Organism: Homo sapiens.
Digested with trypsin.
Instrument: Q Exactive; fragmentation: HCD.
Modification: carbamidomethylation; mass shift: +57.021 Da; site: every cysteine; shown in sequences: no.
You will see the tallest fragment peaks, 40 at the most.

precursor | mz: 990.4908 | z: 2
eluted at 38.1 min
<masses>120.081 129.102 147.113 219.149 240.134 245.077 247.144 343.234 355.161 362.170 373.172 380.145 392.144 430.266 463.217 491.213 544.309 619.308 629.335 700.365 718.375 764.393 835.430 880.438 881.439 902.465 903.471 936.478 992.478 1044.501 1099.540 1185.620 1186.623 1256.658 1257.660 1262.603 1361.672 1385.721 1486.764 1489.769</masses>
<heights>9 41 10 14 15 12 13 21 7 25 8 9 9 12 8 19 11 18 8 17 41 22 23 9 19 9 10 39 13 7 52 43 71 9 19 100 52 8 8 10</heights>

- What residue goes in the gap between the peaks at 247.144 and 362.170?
  They sit 115.026 apart, and that matches aspartate (D) (residue mass 115.027).

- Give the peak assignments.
  147.11 y1; 343.23 y3; 430.27 y4; 544.31 y5; 764.39 y7; 835.43 y8; 936.48 y9; 1099.54 y10; 1262.60 y11; 1361.67 y12; 1489.77 y13; 247.14 b2; 362.17 b3; 491.21 b4; 619.31 b5; 718.38 b6; 881.44 b7; 1044.50 b8; 129.10 y1-H2O; 700.37 b6-H2O; 219.15 a2; 463.22 a4; 245.08 int DE; 355.16 int DEK-H2O; 373.17 int DEK; 392.14 int FDE; 120.08 immonium F

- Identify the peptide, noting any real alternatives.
  VFDEKVYYTAGYNSPVK
Match probability: 99%